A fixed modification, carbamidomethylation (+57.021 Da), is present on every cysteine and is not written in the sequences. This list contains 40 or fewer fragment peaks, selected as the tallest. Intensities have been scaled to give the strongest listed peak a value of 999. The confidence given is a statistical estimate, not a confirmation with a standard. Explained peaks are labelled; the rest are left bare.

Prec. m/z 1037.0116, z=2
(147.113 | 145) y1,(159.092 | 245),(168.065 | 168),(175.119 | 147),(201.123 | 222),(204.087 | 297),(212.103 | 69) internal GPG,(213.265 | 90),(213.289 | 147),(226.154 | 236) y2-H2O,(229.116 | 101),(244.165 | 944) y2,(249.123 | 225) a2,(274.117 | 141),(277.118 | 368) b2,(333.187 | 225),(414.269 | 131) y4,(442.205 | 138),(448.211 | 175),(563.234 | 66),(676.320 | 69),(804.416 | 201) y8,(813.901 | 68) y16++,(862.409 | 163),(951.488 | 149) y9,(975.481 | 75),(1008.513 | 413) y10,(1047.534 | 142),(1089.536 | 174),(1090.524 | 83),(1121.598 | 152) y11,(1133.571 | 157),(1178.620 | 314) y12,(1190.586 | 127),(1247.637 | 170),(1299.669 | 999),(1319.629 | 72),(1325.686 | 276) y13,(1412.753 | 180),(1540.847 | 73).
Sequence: FEIGPGM(ox)FGLGFGGEFGLPK (prob. 0.99)
Molecular formula: C99H141N21O26S
Calculated monoisotopic mass: 2072.0077 Da
Error: +0.4 ppm
Explained intensity: 44%
Bond coverage: 11 of 19
Stretches of unproven order: F1-E2, I3-G4, P5-M7, G13-F16, G17-L18

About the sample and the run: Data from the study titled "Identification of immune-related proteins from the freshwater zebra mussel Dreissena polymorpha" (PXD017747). This one is from Dreissena polymorpha. The digest was prepared with trypsin. Recorded on Q Exactive HF.